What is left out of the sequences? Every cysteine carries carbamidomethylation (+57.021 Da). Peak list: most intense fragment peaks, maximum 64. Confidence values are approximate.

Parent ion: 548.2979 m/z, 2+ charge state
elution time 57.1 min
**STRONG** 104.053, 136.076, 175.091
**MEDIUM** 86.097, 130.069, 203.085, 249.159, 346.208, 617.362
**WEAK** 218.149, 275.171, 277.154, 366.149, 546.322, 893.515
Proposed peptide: MAYLATVAGAK, 99%
Modified residues: none | Monoisotopic mass: 1094.5794 Da | Precursor error: +1.7 ppm | Matched intensity: 94% | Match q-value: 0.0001 | Neutral mass: 1094.581 Da
Interpreted peaks: 86.10 is imm L/I | 104.05 is imm M | 136.08 is imm Y | 175.09 is a2 | 203.09 is b2 | 218.15 is y2 | 249.16 is int YL-CO | 275.17 is y3 | 277.15 is int YL | 346.21 is y4 | 366.15 is b3 | 546.32 is y6 | 617.36 is y7 | 893.52 is y9

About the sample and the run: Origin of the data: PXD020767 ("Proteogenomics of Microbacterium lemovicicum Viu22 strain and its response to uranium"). Sample source (organism): Microbacterium sp. LEw-1055. Sample details: strain: Viu22. The proteins were cleaved with trypsin. MS instrument: Q Exactive HF.